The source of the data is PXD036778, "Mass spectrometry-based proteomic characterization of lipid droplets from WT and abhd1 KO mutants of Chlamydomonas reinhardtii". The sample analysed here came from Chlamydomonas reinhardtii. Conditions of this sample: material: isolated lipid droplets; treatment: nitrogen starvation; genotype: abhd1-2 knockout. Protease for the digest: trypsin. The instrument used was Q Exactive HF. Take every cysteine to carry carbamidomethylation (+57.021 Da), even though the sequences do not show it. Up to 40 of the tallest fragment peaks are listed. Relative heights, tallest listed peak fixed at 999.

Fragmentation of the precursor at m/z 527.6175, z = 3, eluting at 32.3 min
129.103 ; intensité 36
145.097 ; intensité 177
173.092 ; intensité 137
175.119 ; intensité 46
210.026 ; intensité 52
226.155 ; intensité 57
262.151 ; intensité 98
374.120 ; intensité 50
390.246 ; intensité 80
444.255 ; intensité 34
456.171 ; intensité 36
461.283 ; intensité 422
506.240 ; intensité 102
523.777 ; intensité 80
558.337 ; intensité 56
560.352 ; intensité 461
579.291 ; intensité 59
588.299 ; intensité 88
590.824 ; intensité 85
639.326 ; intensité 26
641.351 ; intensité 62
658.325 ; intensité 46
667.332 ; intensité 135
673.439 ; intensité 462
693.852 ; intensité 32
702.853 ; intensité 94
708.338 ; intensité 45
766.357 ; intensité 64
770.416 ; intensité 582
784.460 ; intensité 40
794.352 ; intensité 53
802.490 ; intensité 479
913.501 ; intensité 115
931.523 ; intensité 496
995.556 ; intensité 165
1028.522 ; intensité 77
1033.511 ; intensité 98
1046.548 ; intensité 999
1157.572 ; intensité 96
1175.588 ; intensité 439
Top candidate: EAVTGGAPKPDAAAVAR
How sure: probable, 90%
Runners-up: none close
Elemental formula: C67H113N21O23 | Precursor error: -0.7 ppm | Bonds covered: 6 of 16 | Organism: Chlamydomonas reinhardtii | Observed mass: 1579.831 Da | Order not shown by the fragments: E1-V3, G5-A7, P8-K9, P10-D11, A12-A16
Marked peaks: 173.092: a2, 175.119: y1, 558.337: y6, 590.824: y13 2+, 641.351: y14 2+, 770.416: y8, 995.556: y10